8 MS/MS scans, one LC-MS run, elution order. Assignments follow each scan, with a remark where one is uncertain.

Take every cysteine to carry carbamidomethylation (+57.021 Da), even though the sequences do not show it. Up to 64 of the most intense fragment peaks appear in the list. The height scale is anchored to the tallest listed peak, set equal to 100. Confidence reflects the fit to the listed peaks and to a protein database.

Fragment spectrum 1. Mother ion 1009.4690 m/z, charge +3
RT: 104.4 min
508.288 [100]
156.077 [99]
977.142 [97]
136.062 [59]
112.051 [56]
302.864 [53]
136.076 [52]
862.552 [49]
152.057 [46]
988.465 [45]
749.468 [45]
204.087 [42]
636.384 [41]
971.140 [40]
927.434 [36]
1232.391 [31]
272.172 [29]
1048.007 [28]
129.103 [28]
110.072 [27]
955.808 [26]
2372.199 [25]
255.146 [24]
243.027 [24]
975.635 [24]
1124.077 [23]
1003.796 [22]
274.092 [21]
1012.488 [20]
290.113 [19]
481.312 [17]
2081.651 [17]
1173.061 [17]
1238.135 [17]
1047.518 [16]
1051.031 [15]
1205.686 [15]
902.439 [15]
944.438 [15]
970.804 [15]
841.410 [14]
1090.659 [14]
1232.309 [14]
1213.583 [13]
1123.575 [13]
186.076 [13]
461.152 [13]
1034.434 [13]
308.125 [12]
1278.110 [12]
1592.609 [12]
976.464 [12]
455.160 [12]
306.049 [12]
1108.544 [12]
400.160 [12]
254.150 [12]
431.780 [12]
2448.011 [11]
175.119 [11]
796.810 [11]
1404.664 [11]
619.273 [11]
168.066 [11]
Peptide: GSYM(ox)EVEDNRS(ph)QVETDDLILKPGVVH
Confidence: tentative, 55%
Close rivals: GSYM(ox)EVEDNRSQVET(ph)DDLILKPGVVH [doubtful, 35%]
Same sequence; the site is what is uncertain.
Protein's organism: Homo sapiens
Annotation, assuming the first: 110.072 [immonium H] | 136.076 [immonium Y] | 156.077 [y1] | 254.150 [PGV internal] | 255.146 [y2] | 290.113 [b3-H2O] | 308.125 [b3] | 431.780 [y8++] | 455.160 [b4] | 461.152 [ETDD internal] | 508.288 [y5] | 619.273 [b6-CH4SO] | 636.384 [y6] | 749.468 [y7] | 862.552 [y8] | 975.635 [y9] | 1003.796 [prec-NH3+++] | 1090.659 [y10] | 1123.575 [y20-H3PO4++] | 1124.077 [y20-H3PO4++ isotope] | 1205.686 [y11] | 1213.583 [y21-NH3++] | 1278.110 [y22-NH3++]

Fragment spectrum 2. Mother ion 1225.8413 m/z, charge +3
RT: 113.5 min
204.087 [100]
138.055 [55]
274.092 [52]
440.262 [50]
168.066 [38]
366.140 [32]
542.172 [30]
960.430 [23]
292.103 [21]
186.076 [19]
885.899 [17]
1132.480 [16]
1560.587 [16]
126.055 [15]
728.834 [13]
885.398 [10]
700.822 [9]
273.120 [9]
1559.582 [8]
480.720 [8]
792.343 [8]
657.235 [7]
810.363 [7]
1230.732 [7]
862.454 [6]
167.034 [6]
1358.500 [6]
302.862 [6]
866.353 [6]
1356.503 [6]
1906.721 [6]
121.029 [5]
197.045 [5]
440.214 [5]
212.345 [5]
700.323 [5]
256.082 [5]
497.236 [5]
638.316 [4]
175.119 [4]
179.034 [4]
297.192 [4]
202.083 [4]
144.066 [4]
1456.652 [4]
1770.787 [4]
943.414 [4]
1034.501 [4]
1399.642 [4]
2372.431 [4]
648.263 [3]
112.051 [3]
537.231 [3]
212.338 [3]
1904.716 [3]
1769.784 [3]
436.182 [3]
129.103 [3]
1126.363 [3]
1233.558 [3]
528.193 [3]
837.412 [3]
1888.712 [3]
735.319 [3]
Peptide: NSAYTELGDSCVDM(ox)ETDPSEGPGLGDPAGGGT(ph)PPAR with an M+2 precursor
Confidence: fairly confident, 90%
Theoretical neutral mass: 3672.4869 Da
Protein's organism: Homo sapiens
Stretches of unproven order: N1-S2, E6-D17, P18-E20, P22-L24, G25-D26, P27-A28, G30-T32, P33-A35
Annotation: 175.119 [y1] | 202.083 [b2] | 273.120 [b3] | 436.182 [b4] | 440.214 [PGLGD internal] | 440.262 [y4] | 480.720 [y10++] | 537.231 [b5] | 648.263 [b6-H2O] | 700.323 [y15++] | 700.822 [y15++ isotope] | 728.834 [y16++] | 735.319 [y7] | 792.343 [y8] | 862.454 [y10-H3PO4] | 885.398 [y19++] | 885.899 [y19++ isotope] | 960.430 [y10] | 1034.501 [y12-H3PO4] | 1132.480 [y12] | 1399.642 [y15] | 1456.652 [y16] | 1769.784 [y19] | 1770.787 [y19 isotope] | 1904.716 [b17]

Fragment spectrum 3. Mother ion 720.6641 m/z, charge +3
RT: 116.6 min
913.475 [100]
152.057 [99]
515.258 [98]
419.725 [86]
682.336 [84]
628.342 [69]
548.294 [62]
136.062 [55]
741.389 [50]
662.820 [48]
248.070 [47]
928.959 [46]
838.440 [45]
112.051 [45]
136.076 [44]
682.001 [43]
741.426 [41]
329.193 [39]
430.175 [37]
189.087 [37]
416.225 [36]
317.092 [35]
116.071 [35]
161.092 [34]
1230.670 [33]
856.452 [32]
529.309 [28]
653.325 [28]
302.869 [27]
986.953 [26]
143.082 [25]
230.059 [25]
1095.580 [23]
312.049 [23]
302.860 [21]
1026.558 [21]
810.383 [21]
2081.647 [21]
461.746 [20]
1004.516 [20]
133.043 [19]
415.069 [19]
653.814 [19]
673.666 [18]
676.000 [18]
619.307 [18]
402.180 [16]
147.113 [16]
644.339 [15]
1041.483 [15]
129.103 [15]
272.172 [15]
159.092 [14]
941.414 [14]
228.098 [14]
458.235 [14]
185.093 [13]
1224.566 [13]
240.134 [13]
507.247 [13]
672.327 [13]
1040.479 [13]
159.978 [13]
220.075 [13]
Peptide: STGSDLGHWVTT(ph)PPDIPGSR
Confidence: tentative, 50%
Close rivals: STGSDLGHWVT(ph)TPPDIPGSR [tentative, 40%]
Same sequence; the site is what is uncertain.
Protein's organism: Homo sapiens
Annotation, assuming the first: 159.092 [immonium W] | 161.092 [a2] | 189.087 [b2] | 228.098 [b3-H2O] | 416.225 [y4] | 419.725 [y8++] | 529.309 [y5] | 644.339 [y6] | 741.389 [y7] | 838.440 [y8] | 941.414 [b9] | 1040.479 [b10] | 1041.483 [b10 isotope] | 1224.566 [b12-H3PO4]

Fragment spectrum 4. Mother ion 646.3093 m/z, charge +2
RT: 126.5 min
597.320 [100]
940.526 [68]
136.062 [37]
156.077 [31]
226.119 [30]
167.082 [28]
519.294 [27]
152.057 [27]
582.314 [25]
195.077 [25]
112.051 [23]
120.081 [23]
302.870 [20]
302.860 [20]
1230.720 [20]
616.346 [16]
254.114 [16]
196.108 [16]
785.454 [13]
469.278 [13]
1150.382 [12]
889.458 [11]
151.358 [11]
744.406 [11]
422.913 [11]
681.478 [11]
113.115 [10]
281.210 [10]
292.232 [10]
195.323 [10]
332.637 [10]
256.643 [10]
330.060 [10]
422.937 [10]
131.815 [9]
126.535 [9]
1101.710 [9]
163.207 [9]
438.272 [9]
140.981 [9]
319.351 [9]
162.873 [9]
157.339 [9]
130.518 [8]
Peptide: SS(ph)PPVQFSLLH
Confidence: leaning, 75%
Close rivals: S(ph)SPPVQFSLLH [doubtful, 20%]
Same sequence; the site is what is uncertain.
Protein's organism: Homo sapiens
Annotation, assuming the first: 120.081 [immonium F] | 156.077 [y1] | 254.114 [b3-H3PO4] | 469.278 [y4] | 519.294 [y9++] | 597.320 [prec-H3PO4++] | 616.346 [y5] | 744.406 [y6] | 940.526 [y8]

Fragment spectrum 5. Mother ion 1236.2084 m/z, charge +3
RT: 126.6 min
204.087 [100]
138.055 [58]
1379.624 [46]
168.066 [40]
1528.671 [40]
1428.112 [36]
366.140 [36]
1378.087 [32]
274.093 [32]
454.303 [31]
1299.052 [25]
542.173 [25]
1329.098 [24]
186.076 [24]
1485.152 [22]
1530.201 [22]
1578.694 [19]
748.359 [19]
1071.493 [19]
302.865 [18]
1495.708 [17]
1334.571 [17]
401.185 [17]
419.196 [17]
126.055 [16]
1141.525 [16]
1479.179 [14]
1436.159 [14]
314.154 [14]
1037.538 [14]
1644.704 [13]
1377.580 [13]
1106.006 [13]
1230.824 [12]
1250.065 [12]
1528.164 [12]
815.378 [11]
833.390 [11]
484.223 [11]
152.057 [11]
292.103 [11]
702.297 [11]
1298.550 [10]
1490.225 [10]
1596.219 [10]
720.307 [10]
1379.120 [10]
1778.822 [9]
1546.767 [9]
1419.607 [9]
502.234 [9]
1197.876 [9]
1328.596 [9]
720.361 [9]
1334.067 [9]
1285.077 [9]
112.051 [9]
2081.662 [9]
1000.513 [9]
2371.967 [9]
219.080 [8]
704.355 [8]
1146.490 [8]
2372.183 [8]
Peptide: MSLSMTSITSASEAS(ph)PEHGPEPGPEDSVEACPPIK with an M+1 precursor
Confidence: fairly confident, 90%
Theoretical neutral mass: 3704.5933 Da
Protein's organism: Homo sapiens
Stretches of unproven order: M1-S2, L3-S4, S7-I8, S12-S15, P16-H18, G19-E21, P22-D26, S27-C31, P32-K35
Annotation: 219.080 [b2] | 314.154 [b3-H2O] | 401.185 [b4-H2O] | 419.196 [b4] | 454.303 [y4] | 720.307 [b7-H2O] | 748.359 [y14++] | 833.390 [b8-H2O] | 1000.513 [y9] | 1071.493 [y20++] | 1106.006 [y21-H3PO4++] | 1141.525 [y22-H3PO4++] | 1146.490 [y21-NH3++] | 1285.077 [y25-H3PO4++] | 1298.550 [y24++] | 1299.052 [y24++ isotope] | 1328.596 [y26-H3PO4++] | 1329.098 [y26-H3PO4++ isotope] | 1334.067 [y25++] | 1334.571 [y25++ isotope] | 1377.580 [y26++] | 1378.087 [y26++ isotope] | 1379.120 [y27-H3PO4++] | 1379.624 [b14-H2O] | 1419.607 [y27-NH3++] | 1428.112 [y27++] | 1479.179 [y29-H3PO4++] | 1495.708 [y14] | 1528.164 [y29++] | 1528.671 [y29++ isotope] | 1578.694 [y30++] | 1778.822 [y17]

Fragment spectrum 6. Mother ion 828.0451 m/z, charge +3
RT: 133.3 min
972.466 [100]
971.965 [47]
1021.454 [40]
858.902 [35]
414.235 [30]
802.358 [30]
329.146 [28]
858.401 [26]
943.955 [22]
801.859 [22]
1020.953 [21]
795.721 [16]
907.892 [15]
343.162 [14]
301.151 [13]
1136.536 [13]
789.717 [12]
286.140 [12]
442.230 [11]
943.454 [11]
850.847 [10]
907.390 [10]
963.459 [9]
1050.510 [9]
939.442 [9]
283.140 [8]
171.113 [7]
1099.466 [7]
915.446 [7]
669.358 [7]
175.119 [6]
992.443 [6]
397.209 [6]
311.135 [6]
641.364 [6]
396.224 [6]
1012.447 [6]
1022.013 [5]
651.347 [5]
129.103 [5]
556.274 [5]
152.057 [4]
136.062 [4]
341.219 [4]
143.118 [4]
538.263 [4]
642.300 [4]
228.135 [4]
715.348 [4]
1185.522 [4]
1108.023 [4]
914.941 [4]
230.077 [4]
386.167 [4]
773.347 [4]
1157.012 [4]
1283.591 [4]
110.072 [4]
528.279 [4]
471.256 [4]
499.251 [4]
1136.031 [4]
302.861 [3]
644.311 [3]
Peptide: IGDGVGGILGFDALCHSANAGTGS(ph)R
Confidence: leaning, 65%
Close rivals: IGDGVGGILGFDALCHSANAGT(ph)GSR [doubtful, 35%]
Same sequence; the site is what is uncertain.
Protein's organism: Homo sapiens
Annotation, assuming the first: 110.072 [immonium H] | 143.118 [a2] | 171.113 [b2] | 175.119 [y1] | 228.135 [GGI internal] | 230.077 [GDG internal] | 286.140 [b3] | 329.146 [GDGV internal] | 341.219 [GGIL internal] | 343.162 [b4] | 414.235 [a5] | 442.230 [b5] | 471.256 [a6] | 499.251 [b6] | 528.279 [a7] | 538.263 [b7-H2O] | 556.274 [b7] | 641.364 [a8] | 642.300 [y13-H3PO4++] | 644.311 [y7-H3PO4] | 651.347 [b8-H2O] | 669.358 [b8] | 715.348 [y8-H3PO4] | 773.347 [y15-H3PO4++] | 801.859 [y16-H3PO4++] | 802.358 [y16-H3PO4++ isotope] | 850.847 [y16++] | 858.401 [y17-H3PO4++] | 858.902 [y17-H3PO4++ isotope] | 907.390 [y17++] | 907.892 [y17++ isotope] | 914.941 [y18-H3PO4++] | 915.446 [y18-H3PO4++ isotope] | 939.442 [y10-H3PO4] | 943.454 [y19-H3PO4++] | 943.955 [y19-H3PO4++ isotope] | 963.459 [b20++] | 971.965 [y20-H3PO4++] | 972.466 [y20-H3PO4++ isotope] | 992.443 [y19++] | 1012.447 [y20-NH3++] | 1020.953 [y20++] | 1021.454 [y20++ isotope] | 1099.466 [y11-H3PO4] | 1136.031 [y24-H3PO4++] | 1283.591 [y13-H3PO4]

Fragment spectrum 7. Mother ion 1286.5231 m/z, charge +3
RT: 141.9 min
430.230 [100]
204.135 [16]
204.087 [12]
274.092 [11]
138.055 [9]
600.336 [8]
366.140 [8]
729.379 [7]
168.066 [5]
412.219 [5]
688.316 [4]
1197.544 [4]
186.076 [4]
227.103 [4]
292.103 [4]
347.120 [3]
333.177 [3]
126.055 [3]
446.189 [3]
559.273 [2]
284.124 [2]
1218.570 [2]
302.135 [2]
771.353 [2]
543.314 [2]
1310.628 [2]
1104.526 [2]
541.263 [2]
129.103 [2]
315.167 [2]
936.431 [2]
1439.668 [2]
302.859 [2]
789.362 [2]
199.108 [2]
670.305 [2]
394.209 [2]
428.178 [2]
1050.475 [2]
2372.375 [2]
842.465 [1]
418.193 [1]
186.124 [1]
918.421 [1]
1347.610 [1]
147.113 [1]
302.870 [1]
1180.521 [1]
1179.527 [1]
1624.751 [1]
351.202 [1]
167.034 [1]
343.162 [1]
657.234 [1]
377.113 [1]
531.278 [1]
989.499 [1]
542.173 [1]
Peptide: SSGDVLETFNFLENADDS(ph)DEDEENDM(ox)IEGIPEGK with an M+1 precursor
Confidence: confident, 99%
Theoretical neutral mass: 3855.5354 Da
Protein's organism: Homo sapiens
Stretches of unproven order: S1-D4, N14-A15, D16-E22
Annotation: 129.103 [y1-H2O] | 147.113 [y1] | 186.124 [y2-H2O] | 199.108 [PE-CO internal] | 204.135 [y2] | 227.103 [PE internal] | 284.124 [PEG internal] | 315.167 [y3-H2O] | 333.177 [y3] | 347.120 [b4] | 377.113 [NDM(ox) internal] | 412.219 [y4-H2O] | 418.193 [a5] | 428.178 [b5-H2O] | 430.230 [y4] | 446.189 [b5] | 531.278 [a6] | 541.263 [b6-H2O] | 543.314 [y5] | 559.273 [b6] | 600.336 [y6] | 670.305 [b7-H2O] | 688.316 [b7] | 729.379 [y7] | 771.353 [b8-H2O] | 789.362 [b8] | 842.465 [y8] | 918.421 [b9-H2O] | 936.431 [b9] | 989.499 [y9] | 1050.475 [b10] | 1104.526 [y10] | 1179.527 [b11-H2O] | 1180.521 [b11-NH3] | 1197.544 [b11] | 1218.570 [y11] | 1310.628 [b12] | 1347.610 [y12] | 1439.668 [b13] | 1624.751 [b15]

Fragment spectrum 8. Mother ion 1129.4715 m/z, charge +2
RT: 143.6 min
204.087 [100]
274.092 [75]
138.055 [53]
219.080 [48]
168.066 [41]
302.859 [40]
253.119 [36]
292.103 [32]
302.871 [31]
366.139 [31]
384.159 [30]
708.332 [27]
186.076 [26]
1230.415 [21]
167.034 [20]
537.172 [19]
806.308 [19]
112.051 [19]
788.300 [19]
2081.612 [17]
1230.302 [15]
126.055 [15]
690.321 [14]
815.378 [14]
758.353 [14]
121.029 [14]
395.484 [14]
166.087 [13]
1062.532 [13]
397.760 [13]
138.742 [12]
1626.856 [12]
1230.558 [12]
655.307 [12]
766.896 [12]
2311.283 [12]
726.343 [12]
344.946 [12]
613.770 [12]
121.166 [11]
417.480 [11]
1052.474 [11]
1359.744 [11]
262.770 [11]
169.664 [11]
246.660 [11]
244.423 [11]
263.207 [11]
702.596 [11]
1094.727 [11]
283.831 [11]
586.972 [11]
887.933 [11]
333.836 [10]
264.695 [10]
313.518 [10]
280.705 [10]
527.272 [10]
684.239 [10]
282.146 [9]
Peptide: ASS(ph)PNSTVSNTSTEGFGGIMSF
Confidence: leaning, 65%
Close rivals: AS(ph)SPNSTVSNTSTEGFGGIMSF [doubtful, 15%]; ASSPNS(ph)TVSNTSTEGFGGIMSF [doubtful, 5%]; other [doubtful, 15%]
Same sequence; the site is what is uncertain.
Protein's organism: Homo sapiens
Annotation, assuming the first: 166.087 [y1] | 253.119 [y2] | 384.159 [y3] | 537.172 [b5] | 726.343 [b8-H3PO4] | 758.353 [y7] | 806.308 [b8-H2O] | 815.378 [y8]

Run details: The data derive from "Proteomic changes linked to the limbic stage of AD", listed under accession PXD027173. The sample comes from Homo sapiens. Experimental condition: material: brain tissue, entorhinal cortex; clinical group: Alzheimer's disease (Braak stage III-IV); extract: Fe(III)-IMAC phosphopeptide enrichment. Proteins were subjected to digestion with trypsin. MS instrument: Q Exactive HF | fragmentation: HCD.